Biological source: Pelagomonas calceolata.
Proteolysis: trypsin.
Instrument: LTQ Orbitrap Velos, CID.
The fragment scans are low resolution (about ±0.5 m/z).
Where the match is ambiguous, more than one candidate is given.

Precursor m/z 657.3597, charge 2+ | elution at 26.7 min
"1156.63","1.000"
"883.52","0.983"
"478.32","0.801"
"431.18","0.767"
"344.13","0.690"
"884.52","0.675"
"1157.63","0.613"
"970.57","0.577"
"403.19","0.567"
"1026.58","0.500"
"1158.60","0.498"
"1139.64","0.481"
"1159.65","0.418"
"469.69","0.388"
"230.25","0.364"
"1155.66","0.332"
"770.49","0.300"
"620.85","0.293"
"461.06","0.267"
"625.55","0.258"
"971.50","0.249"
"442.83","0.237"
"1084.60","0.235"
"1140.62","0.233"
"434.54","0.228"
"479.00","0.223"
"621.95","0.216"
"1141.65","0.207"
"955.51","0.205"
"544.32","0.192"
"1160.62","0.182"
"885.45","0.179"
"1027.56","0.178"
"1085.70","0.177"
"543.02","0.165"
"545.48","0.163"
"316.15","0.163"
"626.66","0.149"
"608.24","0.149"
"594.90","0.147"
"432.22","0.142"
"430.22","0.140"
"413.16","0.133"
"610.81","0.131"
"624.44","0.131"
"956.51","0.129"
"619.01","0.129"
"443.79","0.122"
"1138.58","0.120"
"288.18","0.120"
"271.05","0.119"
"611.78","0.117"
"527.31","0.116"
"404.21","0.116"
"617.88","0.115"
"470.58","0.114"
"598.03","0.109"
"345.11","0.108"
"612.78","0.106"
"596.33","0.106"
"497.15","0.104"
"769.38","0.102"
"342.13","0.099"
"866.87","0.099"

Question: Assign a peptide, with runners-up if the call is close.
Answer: (+229.16)-NSPNQNAALR
Match probability: 0.99
Lower-ranked matches: none found

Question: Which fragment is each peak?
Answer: y8 883.52, b2 431.18, b1 344.13, y9 970.57, a2 403.19, b8 1026.58, b9 1139.64, b5 770.49, y9 13C 971.50, b9 13C 1140.62, b7 955.51, y5 544.32, b8 13C 1027.56, b2 13C 432.22, y4 430.22, b4-H2O 624.44, b7 13C 956.51, y2 288.18, y5-NH3 527.31

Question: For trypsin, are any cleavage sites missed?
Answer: Count: 0.

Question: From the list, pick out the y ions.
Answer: y2, y4, y5, y8 and y9.

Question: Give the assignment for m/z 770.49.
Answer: m/z 770.49 corresponds to b5, i.e. the first 5 residues (NSPNQ), charge 1+.